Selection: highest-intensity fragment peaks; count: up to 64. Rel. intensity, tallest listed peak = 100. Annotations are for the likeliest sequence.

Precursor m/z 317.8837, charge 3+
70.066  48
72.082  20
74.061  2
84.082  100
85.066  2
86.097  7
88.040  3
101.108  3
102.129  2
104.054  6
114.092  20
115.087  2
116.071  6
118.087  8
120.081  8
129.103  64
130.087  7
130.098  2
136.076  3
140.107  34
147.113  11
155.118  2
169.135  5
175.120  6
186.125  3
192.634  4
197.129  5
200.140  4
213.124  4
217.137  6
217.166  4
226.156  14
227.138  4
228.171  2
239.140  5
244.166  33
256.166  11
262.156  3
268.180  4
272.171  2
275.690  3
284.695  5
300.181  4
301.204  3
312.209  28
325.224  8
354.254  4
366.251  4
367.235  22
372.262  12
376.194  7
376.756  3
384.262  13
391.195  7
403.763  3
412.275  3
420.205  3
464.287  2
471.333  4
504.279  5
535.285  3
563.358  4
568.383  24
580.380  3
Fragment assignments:
y1 +K 147.11
y1 2+ 74.06
y2 +P 244.17
y3 +K 372.26
y4 +V 471.33
y5 +P 568.38
y5 2+ 284.70
y6 2+ +K[Propionyl] 376.76
y7 2+ +A 412.28
b2 +KA 200.14
b3 +K[Propionyl] 384.26
b3 2+ 192.63
b5 +PV 580.38
y1-H2O 129.10
y1-NH3 130.09
y2-H2O 226.16
y2-NH3 227.14
y3-H2O 354.25
y7-NH3 2+ 403.76
b3-H2O 366.25
b3-NH3 367.24
b4-NH3 464.29
b5-NH3 563.36
a1 101.11
p-NH3 3+ 312.21
int PV-CO 169.14
int PV 197.13
int VK 228.17
int AK[Propionyl] 256.17
int PVK 325.22
P immonium 70.07
V immonium 72.08
K-NH3 immonium 84.08
Best match: KAK[Propionyl]PVKPK (very likely)
Theoretical neutral mass: 950.6277 Da; Explained intensity: 73%; Bond coverage: 7 of 7; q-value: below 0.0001; Protein: Histone H1.0 (H1-0, P07305); Location: 175-182; Taxon: Homo sapiens; Stretches of unproven order: none

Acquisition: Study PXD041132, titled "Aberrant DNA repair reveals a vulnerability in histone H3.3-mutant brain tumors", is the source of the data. The biological source of the sample is Homo sapiens. The study asks how pediatric glioma histone H3.3 mutations (K27M, G34R, G34V) affect histone modifications alongside aberrant DNA repair. U2OS cells expressing SNAP-tagged wild-type or mutant H3.3 were extracted, and histone bands were profiled for post-translational modifications by label-free LC-MS/MS, with solvent blanks included. Recorded for this sample: strain: U2OS; material: cells (histone gel bands from total extract). The proteins had been digested by trypsin. Spectra were recorded on Q Exactive HF using HCD fragmentation.